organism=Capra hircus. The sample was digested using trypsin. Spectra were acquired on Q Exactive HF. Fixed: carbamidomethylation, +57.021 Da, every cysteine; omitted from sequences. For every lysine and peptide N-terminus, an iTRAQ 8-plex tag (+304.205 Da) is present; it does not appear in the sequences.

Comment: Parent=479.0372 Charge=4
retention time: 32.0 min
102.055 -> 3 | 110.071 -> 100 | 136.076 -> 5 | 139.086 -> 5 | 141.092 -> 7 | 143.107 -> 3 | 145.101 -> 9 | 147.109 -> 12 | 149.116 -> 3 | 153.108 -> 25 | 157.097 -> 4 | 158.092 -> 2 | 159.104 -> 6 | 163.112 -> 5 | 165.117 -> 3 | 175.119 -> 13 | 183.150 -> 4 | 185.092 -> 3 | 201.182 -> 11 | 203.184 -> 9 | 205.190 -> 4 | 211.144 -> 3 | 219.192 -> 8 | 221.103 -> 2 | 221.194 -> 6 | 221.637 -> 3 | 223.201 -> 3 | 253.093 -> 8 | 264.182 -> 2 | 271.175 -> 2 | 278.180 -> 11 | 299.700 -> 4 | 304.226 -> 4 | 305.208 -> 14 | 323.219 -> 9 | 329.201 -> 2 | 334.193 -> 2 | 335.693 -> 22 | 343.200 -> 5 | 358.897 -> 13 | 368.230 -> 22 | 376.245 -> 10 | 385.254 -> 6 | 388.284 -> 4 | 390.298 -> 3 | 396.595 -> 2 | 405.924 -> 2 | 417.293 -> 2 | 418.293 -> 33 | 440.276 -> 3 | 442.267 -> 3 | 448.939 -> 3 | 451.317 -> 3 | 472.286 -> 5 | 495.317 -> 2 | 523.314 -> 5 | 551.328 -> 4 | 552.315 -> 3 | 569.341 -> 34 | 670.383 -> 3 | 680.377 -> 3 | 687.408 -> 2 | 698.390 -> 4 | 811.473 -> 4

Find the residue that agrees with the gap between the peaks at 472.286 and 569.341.
Difference 97.055, in line with proline (P) (residue mass 97.053).

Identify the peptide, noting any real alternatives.
LHDKLEPSPLR
Confidence: confident, 99%
Other candidates: nothing close

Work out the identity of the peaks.
y1 = 175.119, y3 = 385.254, y4 = 472.286, y5 = 569.341, y6 = 698.390, y7 = 811.473, b1 = 418.293, b2++ = 278.180, b3 = 670.383, b3++ = 335.693, b4+++ = 368.230, b5+++ = 405.924, b6+++ = 448.939, y1-NH3 = 158.092, y2-NH3 = 271.175, y5-H2O = 551.328, y5-NH3 = 552.315, y6-H2O = 680.377, a1 = 390.298, internal-PS-CO = 157.097, internal-PL-CO = 183.150, internal-PS = 185.092, internal-PL = 211.144, internal-HD = 253.093, imm. E = 102.055, imm. H = 110.071

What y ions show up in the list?
y1, y3, y4, y5, y6 and y7.

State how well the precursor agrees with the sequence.
The computed m/z is 479.0412; the error is therefore -8.3 ppm.

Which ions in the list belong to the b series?
b1, b2, b3, b4, b5 and b6.

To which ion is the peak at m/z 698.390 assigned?
m/z 698.390 is assigned as y6, that is, the last 6 residues (EPSPLR), charge 1+.